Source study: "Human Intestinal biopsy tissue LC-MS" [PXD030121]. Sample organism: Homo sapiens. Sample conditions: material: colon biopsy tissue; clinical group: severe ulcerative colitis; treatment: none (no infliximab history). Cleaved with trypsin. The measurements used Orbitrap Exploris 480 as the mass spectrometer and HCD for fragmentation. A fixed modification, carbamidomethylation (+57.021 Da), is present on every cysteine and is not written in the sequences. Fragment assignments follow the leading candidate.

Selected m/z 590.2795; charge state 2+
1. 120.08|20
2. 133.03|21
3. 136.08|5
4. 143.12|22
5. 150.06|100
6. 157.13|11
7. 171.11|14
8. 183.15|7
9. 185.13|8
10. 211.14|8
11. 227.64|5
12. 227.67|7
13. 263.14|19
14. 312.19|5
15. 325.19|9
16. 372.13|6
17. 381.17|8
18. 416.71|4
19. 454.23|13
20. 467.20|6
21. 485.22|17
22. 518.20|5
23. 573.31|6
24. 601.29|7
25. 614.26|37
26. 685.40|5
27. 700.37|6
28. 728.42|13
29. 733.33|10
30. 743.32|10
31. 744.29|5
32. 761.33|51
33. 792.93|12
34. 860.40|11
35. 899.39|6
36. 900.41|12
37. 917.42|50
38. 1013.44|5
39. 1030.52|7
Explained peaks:
y1 +M: 150.06
y2 +L: 263.14
b3 +CPN: 372.13
b4 +L: 485.22
b5 +E: 614.26
b6 +F: 761.33
b7 +V: 860.40
b8 +G: 917.42
b4-H2O: 467.20
b6-H2O: 743.32
b6-NH3: 744.29
a6: 733.33
int. GL-CO: 143.12
int. GL: 171.11
int. PNL: 325.19
int. PNLE: 454.23
int. PNLEF: 601.29
int. PNLEFV: 700.37
Imm-F: 120.08
Possible identities:
#1 CPNLEFVGLM, probability 99%
Modified residues: only the fixed ones; Monoisotopic mass: 1178.5464 Da; Error: -1.7 ppm; Explained intensity: 72%; Bond coverage: 7 of 9; Protein's organism: Homo sapiens; Neutral mass: 1178.544 Da